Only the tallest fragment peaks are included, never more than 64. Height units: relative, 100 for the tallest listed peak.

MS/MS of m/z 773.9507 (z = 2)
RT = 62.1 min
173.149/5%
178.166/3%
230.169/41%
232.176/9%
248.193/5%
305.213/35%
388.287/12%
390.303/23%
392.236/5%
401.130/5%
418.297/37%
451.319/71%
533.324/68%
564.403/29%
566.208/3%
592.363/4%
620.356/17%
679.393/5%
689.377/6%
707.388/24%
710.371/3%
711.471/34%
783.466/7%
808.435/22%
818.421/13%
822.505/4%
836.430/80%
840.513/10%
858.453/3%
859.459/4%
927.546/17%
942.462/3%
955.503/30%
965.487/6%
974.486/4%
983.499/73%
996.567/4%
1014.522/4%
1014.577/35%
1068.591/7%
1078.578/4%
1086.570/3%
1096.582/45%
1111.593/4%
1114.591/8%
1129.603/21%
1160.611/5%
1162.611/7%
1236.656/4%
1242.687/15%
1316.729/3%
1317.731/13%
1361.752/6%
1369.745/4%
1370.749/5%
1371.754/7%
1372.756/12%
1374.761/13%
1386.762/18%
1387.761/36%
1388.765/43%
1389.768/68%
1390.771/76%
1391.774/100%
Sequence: [+304.2071]-LDSSEFLK[+304.2071]
Estimated confidence: very high, 99%
Modified residues: a TMTpro tag on the N-terminus and a TMTpro tag on K8 | Calculated monoisotopic mass: 1545.8900 Da | Explained intensity: 57% | Bond coverage: 7 of 7 | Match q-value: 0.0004 | Protein: Follistatin-related protein 1 (FSTL1, Q12841) | Location: 163-170 | Taxon: Homo sapiens | Stretches of unproven order: none
Peak assignments: 305.213 [whole tag], 390.303 [a1], 418.297 [b1], 451.319 [y1], 533.324 [b2], 564.403 [y2], 592.363 [a3], 620.356 [b3], 679.393 [a4], 689.377 [b4-H2O], 707.388 [b4], 711.471 [y3], 808.435 [a5], 818.421 [b5-H2O], 822.505 [y4-H2O], 836.430 [b5], 840.513 [y4], 927.546 [y5], 955.503 [a6], 965.487 [b6-H2O], 983.499 [b6], 996.567 [y6-H2O], 1014.577 [y6], 1068.591 [a7], 1078.578 [b7-H2O], 1096.582 [b7], 1111.593 [y7-H2O], 1129.603 [y7]

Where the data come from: This one is from Homo sapiens. The digest was prepared with trypsin.